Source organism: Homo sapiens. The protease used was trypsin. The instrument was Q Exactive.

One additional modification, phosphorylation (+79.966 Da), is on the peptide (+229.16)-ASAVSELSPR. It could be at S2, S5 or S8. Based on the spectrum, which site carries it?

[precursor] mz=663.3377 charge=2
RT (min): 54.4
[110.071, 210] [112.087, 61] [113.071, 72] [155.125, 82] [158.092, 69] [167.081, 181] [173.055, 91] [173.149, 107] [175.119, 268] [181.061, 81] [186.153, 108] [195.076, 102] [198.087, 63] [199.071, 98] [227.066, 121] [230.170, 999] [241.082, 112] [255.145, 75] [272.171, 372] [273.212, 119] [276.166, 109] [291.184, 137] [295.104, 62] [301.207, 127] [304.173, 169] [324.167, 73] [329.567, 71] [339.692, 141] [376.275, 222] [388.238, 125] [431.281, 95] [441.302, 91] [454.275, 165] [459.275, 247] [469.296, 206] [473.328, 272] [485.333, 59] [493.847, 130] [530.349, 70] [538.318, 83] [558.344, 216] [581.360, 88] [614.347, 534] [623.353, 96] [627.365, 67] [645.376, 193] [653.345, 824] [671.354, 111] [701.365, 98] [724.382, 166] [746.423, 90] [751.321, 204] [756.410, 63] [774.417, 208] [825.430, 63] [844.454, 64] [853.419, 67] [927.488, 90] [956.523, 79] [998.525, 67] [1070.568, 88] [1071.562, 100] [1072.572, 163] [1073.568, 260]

The site is S8, and the peptide is written (+229.16)-ASAVSELS(+79.97)PR. A modification at S8 accounts for b5 at 645.376 and b6 at 774.417, whereas one at S5 does not. There is a fit between b3 at 459.275, b4 at 558.344 and b6 at 774.417 and S8, and none between b3 at 459.275, b4 at 558.344 and b6 at 774.417 and S2.

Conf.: confident
What each peak is: 175.119 (y1); 272.171 (y2); 301.207 (b1); 388.238 (b2); 459.275 (b3); 558.344 (b4); 645.376 (b5); 774.417 (b6); 158.092 (y1-NH3); 255.145 (y2-NH3); 454.275 (y4-H3PO4); 927.488 (y9-H3PO4); 627.365 (b5-H2O); 756.410 (b6-H2O); 956.523 (b8-H3PO4); 273.212 (a1); 431.281 (a3); 530.349 (a4); 746.423 (a6); 614.347 (prec-H3PO4++); 112.087 (imm R-NH3); 230.170 (intact tag)